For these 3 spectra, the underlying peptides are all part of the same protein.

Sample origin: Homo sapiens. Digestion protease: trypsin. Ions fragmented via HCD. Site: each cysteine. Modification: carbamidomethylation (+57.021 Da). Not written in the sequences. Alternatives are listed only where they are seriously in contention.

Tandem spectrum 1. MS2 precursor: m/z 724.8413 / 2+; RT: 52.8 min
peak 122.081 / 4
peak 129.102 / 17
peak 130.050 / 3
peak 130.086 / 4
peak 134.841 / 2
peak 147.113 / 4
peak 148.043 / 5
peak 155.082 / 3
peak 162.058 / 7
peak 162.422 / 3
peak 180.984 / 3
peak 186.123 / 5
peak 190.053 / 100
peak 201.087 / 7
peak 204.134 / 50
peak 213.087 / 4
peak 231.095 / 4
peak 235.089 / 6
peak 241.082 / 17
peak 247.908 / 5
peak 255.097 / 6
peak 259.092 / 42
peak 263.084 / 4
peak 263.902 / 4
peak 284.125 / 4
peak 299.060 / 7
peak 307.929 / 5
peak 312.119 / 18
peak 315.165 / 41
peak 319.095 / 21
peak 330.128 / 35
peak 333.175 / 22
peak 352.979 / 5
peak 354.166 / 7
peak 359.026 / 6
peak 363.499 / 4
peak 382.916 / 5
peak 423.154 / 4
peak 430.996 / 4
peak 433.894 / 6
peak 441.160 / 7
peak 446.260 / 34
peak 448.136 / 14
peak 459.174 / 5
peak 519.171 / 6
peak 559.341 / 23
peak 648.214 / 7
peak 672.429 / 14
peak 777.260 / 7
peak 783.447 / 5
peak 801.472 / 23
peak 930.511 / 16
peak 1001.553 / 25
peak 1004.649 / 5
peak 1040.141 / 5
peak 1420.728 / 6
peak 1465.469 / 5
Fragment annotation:
mz,ion
129.102,y1-H2O+
130.086,y1-NH3+
147.113,y1+
162.058,a1+
186.123,y2-H2O+
190.053,b1+
201.087,int EA
204.134,y2+
231.095,int EE-CO
241.082,int EE-H2O
255.097,b2-CH4SO+
259.092,int EE
312.119,int EEA-H2O
315.165,y3-H2O+
319.095,b2+
330.128,int EEA
333.175,y3+
446.260,y4+
448.136,b3+
459.174,int EEAE
519.171,b4+
559.341,y5+
648.214,b5+
672.429,y6+
777.260,b6+
783.447,y7-H2O+
801.472,y7+
930.511,y8+
1001.553,y9+
Candidate: [Acetyl]-M[Oxidation]EEAEELLLEGK
How sure: very strong

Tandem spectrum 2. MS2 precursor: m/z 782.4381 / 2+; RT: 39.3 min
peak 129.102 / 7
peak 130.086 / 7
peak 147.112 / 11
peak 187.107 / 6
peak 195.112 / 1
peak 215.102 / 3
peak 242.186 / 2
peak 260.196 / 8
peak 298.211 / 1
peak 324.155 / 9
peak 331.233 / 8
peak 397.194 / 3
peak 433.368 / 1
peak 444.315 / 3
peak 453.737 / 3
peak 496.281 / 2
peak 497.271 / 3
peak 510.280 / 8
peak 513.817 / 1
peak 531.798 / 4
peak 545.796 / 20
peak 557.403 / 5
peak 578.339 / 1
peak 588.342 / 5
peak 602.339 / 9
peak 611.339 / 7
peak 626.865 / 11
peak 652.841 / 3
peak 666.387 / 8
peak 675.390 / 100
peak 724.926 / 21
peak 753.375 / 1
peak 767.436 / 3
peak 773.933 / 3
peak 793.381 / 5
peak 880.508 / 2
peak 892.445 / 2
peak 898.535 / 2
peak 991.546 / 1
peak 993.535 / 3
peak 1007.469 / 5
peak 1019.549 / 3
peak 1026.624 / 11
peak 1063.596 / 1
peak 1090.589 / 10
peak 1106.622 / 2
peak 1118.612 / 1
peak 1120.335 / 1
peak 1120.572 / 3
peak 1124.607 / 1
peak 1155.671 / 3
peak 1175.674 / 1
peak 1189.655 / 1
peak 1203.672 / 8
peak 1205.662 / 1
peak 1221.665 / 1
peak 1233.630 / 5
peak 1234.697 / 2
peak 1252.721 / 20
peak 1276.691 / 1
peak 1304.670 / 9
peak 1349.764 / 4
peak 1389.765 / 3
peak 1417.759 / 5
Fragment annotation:
mz,ion
129.102,y1-H2O+
130.086,y1-NH3+
147.112,y1+
187.107,a2+
195.112,int PP
215.102,b2+
242.186,y2-H2O+
260.196,y2+
298.211,int ILA
324.155,int PPE
331.233,y3+
444.315,y4+
513.817,y9++
557.403,y5+
578.339,y10++
626.865,y11++
652.841,b12++
666.387,y12-H2O++
675.390,y12++
724.926,y13++
773.933,precursor-NH3++
892.445,b8+
1007.469,b9+
1026.624,y9+
1120.572,b10+
1155.671,y10+
1233.630,b11+
1234.697,y11-H2O+
1252.721,y11+
1276.691,a12+
1304.670,b12+
1349.764,y12+
1389.765,a13+
1417.759,b13+
Candidate: DVPPEPTRDILALK
How sure: very strong

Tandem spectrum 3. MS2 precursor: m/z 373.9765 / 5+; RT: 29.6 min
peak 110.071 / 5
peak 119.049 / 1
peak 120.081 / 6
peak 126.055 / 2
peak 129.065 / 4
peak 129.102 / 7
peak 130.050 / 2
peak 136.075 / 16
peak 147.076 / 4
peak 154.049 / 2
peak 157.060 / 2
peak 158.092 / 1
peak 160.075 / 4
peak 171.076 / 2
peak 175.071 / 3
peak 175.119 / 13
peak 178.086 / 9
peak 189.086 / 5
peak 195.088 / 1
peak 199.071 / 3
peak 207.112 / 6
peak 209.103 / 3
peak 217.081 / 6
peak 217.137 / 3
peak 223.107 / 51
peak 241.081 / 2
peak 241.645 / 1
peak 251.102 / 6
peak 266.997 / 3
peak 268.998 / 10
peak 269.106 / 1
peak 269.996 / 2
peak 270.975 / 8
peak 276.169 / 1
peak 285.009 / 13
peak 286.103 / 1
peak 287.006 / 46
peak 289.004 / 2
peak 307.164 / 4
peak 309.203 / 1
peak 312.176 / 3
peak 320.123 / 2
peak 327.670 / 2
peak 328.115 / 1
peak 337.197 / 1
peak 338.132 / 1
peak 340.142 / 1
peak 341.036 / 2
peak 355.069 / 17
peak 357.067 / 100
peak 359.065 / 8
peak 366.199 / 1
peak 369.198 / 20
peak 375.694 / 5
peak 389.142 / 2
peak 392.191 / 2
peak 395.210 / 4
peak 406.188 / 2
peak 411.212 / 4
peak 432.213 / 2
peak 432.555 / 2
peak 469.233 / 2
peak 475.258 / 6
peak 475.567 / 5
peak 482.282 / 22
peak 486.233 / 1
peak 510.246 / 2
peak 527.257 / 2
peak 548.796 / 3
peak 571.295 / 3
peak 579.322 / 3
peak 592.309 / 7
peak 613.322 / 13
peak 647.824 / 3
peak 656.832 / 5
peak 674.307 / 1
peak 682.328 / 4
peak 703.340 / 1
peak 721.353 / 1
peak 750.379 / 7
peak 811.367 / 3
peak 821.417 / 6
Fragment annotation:
mz,ion
110.071,imm. H
120.081,imm. F
136.075,imm. Y
158.092,y1-NH3+
175.119,y1+
223.107,a2+
241.645,y4++
251.102,b2+
307.164,y5++
312.176,y2+
320.123,b3-H2O+
337.197,int KAH
338.132,b3+
340.142,int AHM
366.199,y9+++
369.198,y3+
375.694,y6++
395.210,y10+++
411.212,y7++
475.258,y8++
482.282,y4+
510.246,y13+++
548.796,y9++
592.309,y10++
613.322,y5+
647.824,y11-H2O++
656.832,y11++
721.353,y12++
750.379,y6+
821.417,y7+
Candidate: SYSSEESFKAHMLGHR
How sure: very strong

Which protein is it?
Zinc finger protein 408 (ZNF408, Q9H9D4).

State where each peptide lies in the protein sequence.
MEEAEELLLEGK (1-12), DVPPEPTRDILALK (42-55), SYSSEESFKAHMLGHR (389-404).

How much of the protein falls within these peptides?
6% coverage, from 42 of 720 residues.